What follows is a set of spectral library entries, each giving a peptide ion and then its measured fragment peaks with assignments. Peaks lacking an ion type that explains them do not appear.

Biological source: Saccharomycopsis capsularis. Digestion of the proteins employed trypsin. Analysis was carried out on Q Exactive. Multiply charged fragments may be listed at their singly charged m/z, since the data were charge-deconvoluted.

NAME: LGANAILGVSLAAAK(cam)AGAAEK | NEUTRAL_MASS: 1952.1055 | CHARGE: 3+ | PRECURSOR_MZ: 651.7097
n | M/Z | abundance | ion
1 | 129.102 | 52 | y1-H2O
2 | 130.086 | 26 | y1-NH3
3 | 147.112 | 45 | y1
4 | 158.092 | 22 | internal AN-CO
5 | 171.112 | 84 | b2
6 | 186.087 | 45 | internal AN
7 | 199.180 | 32 | internal IL-CO
8 | 201.123 | 22 | internal SL
9 | 227.175 | 26 | internal IL
10 | 242.149 | 23 | b3
11 | 243.109 | 22 | internal GAN
12 | 284.196 | 20 | internal ILG
13 | 299.169 | 29 | internal NAI
14 | 314.145 | 46 | internal GANA
15 | 339.166 | 29 | b4-NH3
16 | 410.199 | 51 | b5-NH3
17 | 427.230 | 44 | b5
18 | 475.249 | 25 | y5
19 | 546.282 | 46 | y6
20 | 731.400 | 27 | y7
21 | 802.438 | 61 | y8
22 | 873.474 | 79 | y9
23 | 944.512 | 100 | y10
24 | 1057.591 | 27 | y11
25 | 1144.627 | 70 | y12
26 | 1300.710 | 74 | y14
27 | 1413.802 | 56 | y15
//
Confidence: 90%